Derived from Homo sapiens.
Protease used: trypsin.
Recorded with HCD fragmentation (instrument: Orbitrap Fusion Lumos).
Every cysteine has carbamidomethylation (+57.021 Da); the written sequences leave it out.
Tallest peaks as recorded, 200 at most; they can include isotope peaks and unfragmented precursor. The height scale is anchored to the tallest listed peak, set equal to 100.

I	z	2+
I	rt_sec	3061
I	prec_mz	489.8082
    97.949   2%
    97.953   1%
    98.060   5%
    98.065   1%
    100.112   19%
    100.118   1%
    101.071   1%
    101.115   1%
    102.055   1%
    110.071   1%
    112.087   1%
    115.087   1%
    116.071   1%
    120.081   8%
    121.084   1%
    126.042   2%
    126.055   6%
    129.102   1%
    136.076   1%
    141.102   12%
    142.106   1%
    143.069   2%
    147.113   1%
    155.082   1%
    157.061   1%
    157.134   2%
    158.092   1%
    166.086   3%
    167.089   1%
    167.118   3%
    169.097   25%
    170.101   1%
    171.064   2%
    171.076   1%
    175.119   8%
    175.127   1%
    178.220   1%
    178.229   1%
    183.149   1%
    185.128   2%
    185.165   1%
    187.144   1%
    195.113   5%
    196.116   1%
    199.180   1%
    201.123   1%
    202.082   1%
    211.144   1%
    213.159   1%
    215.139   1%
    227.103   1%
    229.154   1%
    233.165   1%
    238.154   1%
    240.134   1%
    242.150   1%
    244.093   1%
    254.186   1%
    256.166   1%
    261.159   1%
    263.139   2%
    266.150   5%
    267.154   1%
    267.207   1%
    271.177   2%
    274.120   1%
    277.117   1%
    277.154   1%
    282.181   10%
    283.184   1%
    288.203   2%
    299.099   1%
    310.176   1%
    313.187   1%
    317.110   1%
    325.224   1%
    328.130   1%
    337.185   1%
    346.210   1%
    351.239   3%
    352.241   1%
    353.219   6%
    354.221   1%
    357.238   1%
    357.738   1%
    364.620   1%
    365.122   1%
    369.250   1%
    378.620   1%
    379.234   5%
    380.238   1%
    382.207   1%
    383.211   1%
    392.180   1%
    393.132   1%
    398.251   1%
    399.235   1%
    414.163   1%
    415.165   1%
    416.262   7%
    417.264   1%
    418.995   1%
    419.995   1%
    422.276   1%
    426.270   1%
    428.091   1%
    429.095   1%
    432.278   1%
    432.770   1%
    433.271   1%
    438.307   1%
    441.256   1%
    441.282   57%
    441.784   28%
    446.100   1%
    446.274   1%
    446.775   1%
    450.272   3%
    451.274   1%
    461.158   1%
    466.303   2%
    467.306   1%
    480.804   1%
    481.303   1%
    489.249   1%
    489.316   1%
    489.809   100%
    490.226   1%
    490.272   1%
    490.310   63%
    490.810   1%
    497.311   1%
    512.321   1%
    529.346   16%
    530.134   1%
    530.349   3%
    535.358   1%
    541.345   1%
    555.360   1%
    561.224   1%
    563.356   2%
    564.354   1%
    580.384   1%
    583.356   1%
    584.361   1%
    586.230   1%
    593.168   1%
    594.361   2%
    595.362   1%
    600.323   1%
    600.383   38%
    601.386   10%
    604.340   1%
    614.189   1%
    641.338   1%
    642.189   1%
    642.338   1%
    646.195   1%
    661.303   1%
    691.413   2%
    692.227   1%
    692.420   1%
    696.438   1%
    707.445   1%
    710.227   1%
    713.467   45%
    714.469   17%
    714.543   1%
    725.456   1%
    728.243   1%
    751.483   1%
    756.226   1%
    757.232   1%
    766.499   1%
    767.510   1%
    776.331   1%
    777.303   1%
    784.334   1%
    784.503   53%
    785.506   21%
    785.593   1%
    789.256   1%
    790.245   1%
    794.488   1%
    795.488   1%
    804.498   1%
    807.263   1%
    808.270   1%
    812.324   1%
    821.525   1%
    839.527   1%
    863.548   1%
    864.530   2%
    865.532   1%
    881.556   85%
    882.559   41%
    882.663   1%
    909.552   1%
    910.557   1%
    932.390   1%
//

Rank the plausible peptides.
PPALALQLR (0.99)

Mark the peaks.
| m/z | ion |
|---|---|
| 175.119 | y1 |
| 288.203 | y2 |
| 416.262 | y3 |
| 529.346 | y4 |
| 600.383 | y5 |
| 713.467 | y6 |
| 357.238 | y6²⁺ |
| 784.503 | y7 |
| 881.556 | y8 |
| 441.282 | y8²⁺ |
| 195.113 | b2 |
| 266.150 | b3 |
| 379.234 | b4 |
| 450.272 | b5 |
| 563.356 | b6 |
| 691.413 | b7 |
| 804.498 | b8 |
| 158.092 | y1-NH3 |
| 271.177 | y2-NH3 |
| 398.251 | y3-H2O |
| 399.235 | y3-NH3 |
| 512.321 | y4-NH3 |
| 583.356 | y5-NH3 |
| 696.438 | y6-NH3 |
| 864.530 | y8-NH3 |
| 432.770 | y8-NH3²⁺ |
| 167.118 | a2 |
| 238.154 | a3 |
| 351.239 | a4 |
| 422.276 | a5 |
| 535.358 | a6 |
| 480.804 | precursor-H2O²⁺ |
| 489.809 | precursor²⁺ |
| 141.102 | int. PA-CO |
| 157.134 | int. AL-CO |
| 169.097 | int. PA |
| 185.128 | int. AL |
| 242.150 | int. LQ |
| 256.166 | int. ALA |
| 282.181 | int. PAL |
| 313.187 | int. ALQ |
| 353.219 | int. PALA |
| 369.250 | int. ALAL |
| 426.270 | int. LALQ |
| 466.303 | int. PALAL |
| 594.361 | int. PALALQ |
| 101.071 | Imm-Q |
| 112.087 | Imm-R-NH3 |
| 142.106 | int. PA-CO isotope |
| 170.101 | int. PA isotope |
| 196.116 | b2 isotope |
| 267.154 | b3 isotope |
| 283.184 | int. PAL isotope |
| 352.241 | a4 isotope |
| 354.221 | int. PALA isotope |
| 357.738 | y6²⁺ isotope |
| 380.238 | b4 isotope |
| 417.264 | y3 isotope |
| 433.271 | y8-NH3²⁺ isotope |
| 441.784 | y8²⁺ isotope |
| 451.274 | b5 isotope |
| 467.306 | int. PALAL isotope |
| 481.303 | precursor-H2O²⁺ isotope |
| 490.310 | precursor²⁺ isotope |
| 490.810 | precursor²⁺ 2nd isotope |
| 530.349 | y4 isotope |
| 564.354 | b6 isotope |
| 584.361 | y5-NH3 isotope |
| 595.362 | int. PALALQ isotope |
| 601.386 | y5 isotope |
| 692.420 | b7 isotope |
| 714.469 | y6 isotope |
| 785.506 | y7 isotope |
| 865.532 | y8-NH3 isotope |
| 882.559 | y8 isotope |

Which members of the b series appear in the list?
b2, b3, b4, b5, b6, b7 and b8.